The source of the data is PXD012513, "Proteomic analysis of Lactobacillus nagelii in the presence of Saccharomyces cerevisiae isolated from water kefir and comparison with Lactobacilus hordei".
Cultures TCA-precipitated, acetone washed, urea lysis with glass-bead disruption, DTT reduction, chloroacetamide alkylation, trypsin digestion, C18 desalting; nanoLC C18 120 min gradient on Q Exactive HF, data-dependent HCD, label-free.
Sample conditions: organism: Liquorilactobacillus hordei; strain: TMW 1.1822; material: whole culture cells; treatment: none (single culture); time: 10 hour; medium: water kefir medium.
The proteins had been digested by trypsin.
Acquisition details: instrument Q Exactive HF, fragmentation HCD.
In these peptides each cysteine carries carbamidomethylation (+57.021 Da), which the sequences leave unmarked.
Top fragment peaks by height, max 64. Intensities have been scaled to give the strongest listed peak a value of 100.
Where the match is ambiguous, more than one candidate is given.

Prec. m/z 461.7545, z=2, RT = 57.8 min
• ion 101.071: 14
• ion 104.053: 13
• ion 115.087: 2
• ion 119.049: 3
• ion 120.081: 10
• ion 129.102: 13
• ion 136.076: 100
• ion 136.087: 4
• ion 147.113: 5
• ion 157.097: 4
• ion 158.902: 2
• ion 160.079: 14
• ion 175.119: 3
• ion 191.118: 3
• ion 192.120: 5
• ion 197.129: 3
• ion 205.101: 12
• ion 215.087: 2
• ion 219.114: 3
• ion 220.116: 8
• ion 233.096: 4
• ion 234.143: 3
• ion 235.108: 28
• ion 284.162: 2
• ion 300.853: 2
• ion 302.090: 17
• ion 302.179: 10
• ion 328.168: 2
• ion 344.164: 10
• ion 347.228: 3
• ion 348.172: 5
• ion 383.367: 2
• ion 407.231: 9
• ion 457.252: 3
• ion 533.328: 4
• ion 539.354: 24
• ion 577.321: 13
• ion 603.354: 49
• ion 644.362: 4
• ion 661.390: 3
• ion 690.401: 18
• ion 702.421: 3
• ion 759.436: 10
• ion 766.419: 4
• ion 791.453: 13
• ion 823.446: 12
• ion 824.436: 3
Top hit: VGYPVM(+15.99)LK - 95%
PTMs: oxidation on M6 | Molecular formula: C43H71N9O11S | Calculated monoisotopic mass: 921.4994 Da | Precursor error: -5.3 ppm | Bond coverage: 5 of 7 | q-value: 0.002 | From protein: Biotin carboxylase (BSQ49_03630, A0A3Q8CYB0) | Residues: 151-158 | Species: Liquorilactobacillus hordei | Precursor neutral mass: 921.494 Da
What each peak is:
• ion 101.071: 14 (?)
• ion 104.053: 13 (imm. M)
• ion 115.087: 2 (?)
• ion 119.049: 3 (?)
• ion 120.081: 10 (?)
• ion 129.102: 13 (a2)
• ion 136.076: 100 (imm. Y)
• ion 136.087: 4 (?)
• ion 147.113: 5 (y1)
• ion 157.097: 4 (b2)
• ion 158.902: 2 (?)
• ion 160.079: 14 (?)
• ion 175.119: 3 (?)
• ion 191.118: 3 (?)
• ion 192.120: 5 (?)
• ion 197.129: 3 (internal-PV)
• ion 205.101: 12 (?)
• ion 215.087: 2 (?)
• ion 219.114: 3 (?)
• ion 220.116: 8 (?)
• ion 233.096: 4 (?)
• ion 234.143: 3 (?)
• ion 235.108: 28 (?)
• ion 284.162: 2 (?)
• ion 300.853: 2 (?)
• ion 302.090: 17 (?)
• ion 302.179: 10 (y5^2+)
• ion 328.168: 2 (?)
• ion 344.164: 10 (internal-PVM(+15.99))
• ion 347.228: 3 (?)
• ion 348.172: 5 (?)
• ion 383.367: 2 (?)
• ion 407.231: 9 (y3)
• ion 457.252: 3 (internal-PVM(+15.99)L)
• ion 533.328: 4 (?)
• ion 539.354: 24 (y5-CH4SO)
• ion 577.321: 13 (?)
• ion 603.354: 49 (y5)
• ion 644.362: 4 (?)
• ion 661.390: 3 (?)
• ion 690.401: 18 (?)
• ion 702.421: 3 (y6-CH4SO)
• ion 759.436: 10 (y7-CH4SO)
• ion 766.419: 4 (y6)
• ion 791.453: 13 (?)
• ion 823.446: 12 (y7)
• ion 824.436: 3 (?)